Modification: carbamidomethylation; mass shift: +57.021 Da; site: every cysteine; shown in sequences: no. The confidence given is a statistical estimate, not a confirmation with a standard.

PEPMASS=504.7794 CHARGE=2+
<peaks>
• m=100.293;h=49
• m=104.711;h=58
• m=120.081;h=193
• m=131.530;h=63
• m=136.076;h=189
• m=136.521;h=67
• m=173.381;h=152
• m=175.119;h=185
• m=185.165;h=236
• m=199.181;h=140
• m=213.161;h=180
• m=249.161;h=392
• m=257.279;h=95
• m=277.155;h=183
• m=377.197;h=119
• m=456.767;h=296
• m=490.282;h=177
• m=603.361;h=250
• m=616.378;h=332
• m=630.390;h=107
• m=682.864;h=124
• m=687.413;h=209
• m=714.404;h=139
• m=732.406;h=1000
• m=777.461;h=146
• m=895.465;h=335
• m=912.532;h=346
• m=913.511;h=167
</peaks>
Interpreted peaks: 136.076 imm. Y; 175.119 y1; 249.161 a2; 277.155 b2; 377.197 y2; 490.282 y3; 603.361 y4; 714.404 y5-18; 732.406 y5; 895.465 y6
Top hit: LYELIW[Oxidation]R
Estimated confidence: good
Molecular formula: C49H73N11O12
Calculated mass: 1007.5440 Da
Error: +0.2 ppm
Intensity explained: 50%
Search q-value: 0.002

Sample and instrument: Sampled organism(s): Ferrimicrobium acidiphilum DSM 19497. Sample details: strain: DSM 19497; material: cells. The protein sample was treated with trypsin for digestion. Run on Orbitrap Fusion, fragmented with HCD.